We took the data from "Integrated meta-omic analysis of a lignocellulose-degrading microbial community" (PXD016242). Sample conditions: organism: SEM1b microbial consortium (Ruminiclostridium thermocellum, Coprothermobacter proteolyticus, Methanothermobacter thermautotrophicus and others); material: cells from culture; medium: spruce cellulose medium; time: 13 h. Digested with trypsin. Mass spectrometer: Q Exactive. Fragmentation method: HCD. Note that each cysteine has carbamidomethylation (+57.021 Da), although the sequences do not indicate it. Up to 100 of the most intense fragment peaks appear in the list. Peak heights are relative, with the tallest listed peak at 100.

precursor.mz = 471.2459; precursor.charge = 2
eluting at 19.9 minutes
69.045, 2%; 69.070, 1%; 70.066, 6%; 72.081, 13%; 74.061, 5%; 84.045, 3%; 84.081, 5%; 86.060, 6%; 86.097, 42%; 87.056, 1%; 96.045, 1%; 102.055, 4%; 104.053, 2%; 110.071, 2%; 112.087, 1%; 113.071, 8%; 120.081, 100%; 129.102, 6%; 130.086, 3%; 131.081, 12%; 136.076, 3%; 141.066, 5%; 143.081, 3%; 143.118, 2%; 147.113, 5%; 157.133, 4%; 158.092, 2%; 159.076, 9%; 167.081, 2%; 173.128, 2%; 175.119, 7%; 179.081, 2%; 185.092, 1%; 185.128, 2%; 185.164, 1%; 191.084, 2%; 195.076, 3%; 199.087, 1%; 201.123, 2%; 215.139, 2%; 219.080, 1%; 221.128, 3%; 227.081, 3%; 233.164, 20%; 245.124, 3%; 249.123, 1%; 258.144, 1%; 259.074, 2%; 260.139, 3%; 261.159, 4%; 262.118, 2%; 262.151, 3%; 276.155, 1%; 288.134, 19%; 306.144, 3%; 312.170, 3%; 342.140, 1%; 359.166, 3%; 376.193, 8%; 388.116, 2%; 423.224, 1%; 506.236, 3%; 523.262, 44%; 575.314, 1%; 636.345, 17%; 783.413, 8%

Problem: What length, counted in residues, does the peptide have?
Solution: 8 residues.

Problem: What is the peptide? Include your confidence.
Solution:
1. GTFIFNSR [secure, 99%]

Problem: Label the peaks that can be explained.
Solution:
mz,ion
120.08,Imm-F
523.26,y4
86.10,Imm-L/I
233.16,internal FI-CO
288.13,b3-H2O
636.35,y5
131.08,a2
159.08,b2
783.41,y6
376.19,y3
175.12,y1
74.06,Imm-T
141.07,b2-H2O
261.16,internal FI
245.12,y2-NH3
359.17,y3-NH3
221.13,internal TF-CO
262.15,y2
506.24,y4-NH3
306.14,b3
262.12,internal FN
158.09,y1-NH3
112.09,Imm-R-NH3
87.06,Imm-N
249.12,internal TF

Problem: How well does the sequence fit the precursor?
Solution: From the calculated m/z, 471.2456, an error of +0.6 ppm follows.

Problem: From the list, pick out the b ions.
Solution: b2 and b3.